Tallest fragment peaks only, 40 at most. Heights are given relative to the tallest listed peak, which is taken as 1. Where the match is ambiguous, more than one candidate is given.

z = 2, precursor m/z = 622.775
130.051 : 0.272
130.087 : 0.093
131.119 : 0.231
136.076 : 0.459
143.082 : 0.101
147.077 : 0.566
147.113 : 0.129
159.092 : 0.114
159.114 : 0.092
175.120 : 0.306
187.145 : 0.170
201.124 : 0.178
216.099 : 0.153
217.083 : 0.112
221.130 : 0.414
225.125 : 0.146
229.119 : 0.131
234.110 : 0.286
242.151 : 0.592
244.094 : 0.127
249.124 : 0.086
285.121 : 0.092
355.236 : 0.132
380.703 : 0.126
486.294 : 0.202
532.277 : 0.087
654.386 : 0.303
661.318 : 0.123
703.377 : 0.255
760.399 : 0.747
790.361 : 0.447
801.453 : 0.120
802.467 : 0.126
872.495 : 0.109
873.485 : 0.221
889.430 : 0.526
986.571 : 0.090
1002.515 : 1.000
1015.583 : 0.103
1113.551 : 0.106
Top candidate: AADQFDIYSSQ
Reliability: 0.55
Peak assignments:
| m/z | ion |
|---|---|
| 147.077 | y1+ |
| 234.110 | y2+ |
| 143.082 | b2+ |
| 130.051 | y1-NH3+ |
| 216.099 | y2-H2O+ |
| 217.083 | y2-NH3+ |
| 136.076 | imm(Y) |

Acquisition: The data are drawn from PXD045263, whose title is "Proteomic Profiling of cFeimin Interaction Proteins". Material from Homo sapiens was analysed. Sample conditions: strain: HSkMC; material: skeletal muscle cells; genotype: overexpression of Flag-tagged cFeimin; treatment: adenoviral infection; bait Flag-cFeimin; time: 48 h differentiation; extract: anti-Flag (DYKDDDK) agarose pull-down; fraction: gel region 50-75 kDa. The protein sample was treated with trypsin for digestion. Instrument: Orbitrap Fusion (fragmentation by HCD).